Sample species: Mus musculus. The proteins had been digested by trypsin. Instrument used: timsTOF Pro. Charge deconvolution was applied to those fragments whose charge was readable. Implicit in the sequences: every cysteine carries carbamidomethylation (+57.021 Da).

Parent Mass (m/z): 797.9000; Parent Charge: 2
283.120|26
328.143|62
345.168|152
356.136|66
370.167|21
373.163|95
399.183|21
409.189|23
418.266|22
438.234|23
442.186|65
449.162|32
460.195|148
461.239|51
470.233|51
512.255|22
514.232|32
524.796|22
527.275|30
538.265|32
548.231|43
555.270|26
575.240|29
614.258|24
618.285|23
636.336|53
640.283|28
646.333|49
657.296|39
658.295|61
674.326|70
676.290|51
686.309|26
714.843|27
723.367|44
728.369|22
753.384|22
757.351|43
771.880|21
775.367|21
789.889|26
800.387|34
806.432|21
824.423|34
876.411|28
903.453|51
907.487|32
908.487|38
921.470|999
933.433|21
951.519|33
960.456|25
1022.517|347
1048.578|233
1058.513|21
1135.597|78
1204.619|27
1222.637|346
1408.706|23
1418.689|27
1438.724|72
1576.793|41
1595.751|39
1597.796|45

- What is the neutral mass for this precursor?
  1593.785 Da, which is the difference m/z − 1.00728 multiplied by 2.

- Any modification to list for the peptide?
  Modifications to report: none.

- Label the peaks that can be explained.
  y4 = 418.266, y6 +SM = 636.336, y7 +S = 723.367, y8 +T = 824.423, y9 +P = 921.470, y9++ = 461.239, y10 +T = 1022.517, y11 +L = 1135.597, y12 +S = 1222.637, y13 +W = 1408.706, b2 +WW = 373.163, b3 +S = 460.195, b5 +LT = 674.326, y9-H2O = 903.453, y12-H2O = 1204.619, b3-H2O = 442.186, b4-H2O = 555.270, b6-H2O = 753.384, a2 = 345.168, a5 = 646.333

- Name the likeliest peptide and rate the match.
  WWSLTPTSSMATVK, probability 99%

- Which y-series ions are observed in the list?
  y4, y6, y7, y8, y9, y10, y11, y12 and y13.

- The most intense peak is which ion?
  m/z 921.470 is due to y9, that is, the last 9 residues (PTSSMATVK), charge 1+.

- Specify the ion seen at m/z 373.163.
  Identity of m/z 373.163: b2 - the first 2 residues (WW), charge 1+.

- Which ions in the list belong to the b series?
  b2, b3 and b5.